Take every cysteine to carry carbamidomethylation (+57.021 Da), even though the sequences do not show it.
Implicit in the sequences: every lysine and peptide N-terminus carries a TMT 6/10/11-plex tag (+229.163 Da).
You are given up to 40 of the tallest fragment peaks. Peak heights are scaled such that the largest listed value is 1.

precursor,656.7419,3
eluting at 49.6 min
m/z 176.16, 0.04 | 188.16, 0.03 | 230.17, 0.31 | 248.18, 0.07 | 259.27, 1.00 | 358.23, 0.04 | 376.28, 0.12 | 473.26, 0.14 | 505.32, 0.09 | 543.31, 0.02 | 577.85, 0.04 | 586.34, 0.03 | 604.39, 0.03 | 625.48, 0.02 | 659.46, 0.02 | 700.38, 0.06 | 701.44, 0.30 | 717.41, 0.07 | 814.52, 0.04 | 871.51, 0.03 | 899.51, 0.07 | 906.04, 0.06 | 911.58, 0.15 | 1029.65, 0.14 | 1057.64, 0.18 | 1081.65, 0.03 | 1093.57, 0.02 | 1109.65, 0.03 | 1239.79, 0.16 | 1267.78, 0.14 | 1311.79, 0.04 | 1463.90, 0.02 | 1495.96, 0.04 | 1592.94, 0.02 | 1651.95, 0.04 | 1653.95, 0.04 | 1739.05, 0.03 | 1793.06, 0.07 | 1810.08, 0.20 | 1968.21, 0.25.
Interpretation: QDLNKPLPVEK [secure, 99%]
Modified residues: only the fixed ones; Formula: C81[13C]12H157N18[15N]3O24; Monoisotopic mass: 1967.2024 Da; Precursor mass error: +0.7 ppm; Observed mass: 1967.204 Da; Residues whose order the peaks leave open: none
Annotation:
- y1, 376.28
- y2, 505.32
- y3, 604.39
- y4, 701.44
- y5, 814.52
- y6, 911.58
- y9, 1495.96
- b1, 358.23
- b2, 473.26
- b3, 586.34
- b4, 700.38
- b5, 1057.64
- b6++, 577.85
- b7, 1267.78
- b9, 1463.90
- b10, 1592.94
- a5, 1029.65
- a7, 1239.79
- prec, 1968.21
- tag ion, 230.17

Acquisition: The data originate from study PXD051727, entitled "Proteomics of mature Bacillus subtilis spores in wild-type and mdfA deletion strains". The sample was obtained from Bacillus subtilis PY79. Sample conditions: strain: PY79; material: mature spores; extract: high pH reversed-phase peptide fraction; fraction: 5. Proteolytic enzyme: trypsin. Spectra were acquired on Orbitrap Fusion.